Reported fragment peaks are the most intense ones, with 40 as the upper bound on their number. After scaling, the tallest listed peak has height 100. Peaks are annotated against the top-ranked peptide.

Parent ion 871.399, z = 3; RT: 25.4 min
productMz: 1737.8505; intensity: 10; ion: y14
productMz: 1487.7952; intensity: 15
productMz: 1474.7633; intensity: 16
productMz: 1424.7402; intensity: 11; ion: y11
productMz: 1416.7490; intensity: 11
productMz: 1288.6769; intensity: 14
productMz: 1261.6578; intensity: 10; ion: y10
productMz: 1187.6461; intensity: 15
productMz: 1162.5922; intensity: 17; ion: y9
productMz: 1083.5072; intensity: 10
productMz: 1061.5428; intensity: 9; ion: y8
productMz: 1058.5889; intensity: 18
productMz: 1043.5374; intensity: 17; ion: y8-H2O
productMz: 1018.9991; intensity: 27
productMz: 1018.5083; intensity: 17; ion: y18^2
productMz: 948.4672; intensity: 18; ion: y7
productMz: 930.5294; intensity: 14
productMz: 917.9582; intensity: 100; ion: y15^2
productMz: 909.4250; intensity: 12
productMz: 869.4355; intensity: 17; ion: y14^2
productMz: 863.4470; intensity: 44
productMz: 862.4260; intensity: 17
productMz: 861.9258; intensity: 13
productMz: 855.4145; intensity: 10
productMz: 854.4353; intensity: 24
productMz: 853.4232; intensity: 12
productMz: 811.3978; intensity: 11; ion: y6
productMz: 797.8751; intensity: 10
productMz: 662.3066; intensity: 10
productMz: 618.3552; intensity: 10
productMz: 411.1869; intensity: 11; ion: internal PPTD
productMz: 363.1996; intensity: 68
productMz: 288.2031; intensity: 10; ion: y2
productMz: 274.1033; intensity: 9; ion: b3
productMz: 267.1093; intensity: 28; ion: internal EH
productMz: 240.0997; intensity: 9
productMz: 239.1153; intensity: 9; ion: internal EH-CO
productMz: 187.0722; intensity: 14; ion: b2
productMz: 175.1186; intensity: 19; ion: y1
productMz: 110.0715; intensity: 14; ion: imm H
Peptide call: ADSSSEGGSPPTDYVTLHQEHELR
Probability correct: 0.99
Modified residues: none
Chemical formula: C109H166N32O43
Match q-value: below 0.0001
From protein: Sad1 and UNC84 domain containing 1 (SUN1, A0AAA9TPL0)
Location: 525-548
Species: Bos taurus

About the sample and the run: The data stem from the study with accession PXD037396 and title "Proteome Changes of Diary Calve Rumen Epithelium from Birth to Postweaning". In terms of species, the sample is from Bos taurus. Conditions of this sample: strain: Holstein; material: rumen epithelium. Cleavage enzyme: trypsin. Acquired on Q Exactive HF with HCD.